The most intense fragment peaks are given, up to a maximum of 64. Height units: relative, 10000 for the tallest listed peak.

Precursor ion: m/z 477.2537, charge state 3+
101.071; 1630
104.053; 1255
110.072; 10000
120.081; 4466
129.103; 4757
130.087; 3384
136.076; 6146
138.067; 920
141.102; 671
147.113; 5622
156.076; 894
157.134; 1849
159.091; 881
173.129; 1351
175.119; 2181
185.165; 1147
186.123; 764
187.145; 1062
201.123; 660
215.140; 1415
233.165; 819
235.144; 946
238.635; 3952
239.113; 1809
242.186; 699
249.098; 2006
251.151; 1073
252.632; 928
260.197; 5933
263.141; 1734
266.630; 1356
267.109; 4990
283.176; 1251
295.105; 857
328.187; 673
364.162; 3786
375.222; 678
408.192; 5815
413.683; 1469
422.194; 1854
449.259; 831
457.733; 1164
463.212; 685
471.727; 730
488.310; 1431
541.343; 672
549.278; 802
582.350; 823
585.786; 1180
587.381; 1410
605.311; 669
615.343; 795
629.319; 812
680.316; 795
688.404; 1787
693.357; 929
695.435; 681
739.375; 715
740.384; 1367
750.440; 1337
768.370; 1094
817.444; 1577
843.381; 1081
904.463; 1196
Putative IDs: {"HEPK[+57.0215]MYVLDLK": 0.90}
Modified residues: carbamidomethylation on K4; Elemental formula: C65H104N16O18S; Mass error: -3.0 ppm; Bond coverage: 9 of 10; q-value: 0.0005; Precursor neutral mass: 1428.739 Da; Stretches of unproven order: H1-E2
Peaks accounted for:
110.07  imm(H)
136.08  imm(Y)
260.20  y2
147.11  y1
267.11  b2
129.10  y1-H2O
364.16  b3
130.09  y1-NH3
249.10  b2-H2O
422.19  b6++
239.11  a2
263.14  internal YV
413.68  b6-NH3++
488.31  y4
587.38  y5
266.63  b4-NH3++
750.44  y6
104.05  imm(M)
283.18  internal PK[+57.0215]
585.79  b9++
843.38  b6
235.14  internal YV-CO
549.28  b4
680.32  b5
471.73  b7++
242.19  y2-H2O
463.21  b7-NH3++
375.22  y3
328.19  internal VLD

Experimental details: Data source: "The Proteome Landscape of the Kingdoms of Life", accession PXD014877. Recorded for this sample: organism: Gallus gallus; fraction: high-pH fraction 7. Enzyme: trypsin. Fragmentation by HCD; spectra measured on Q Exactive.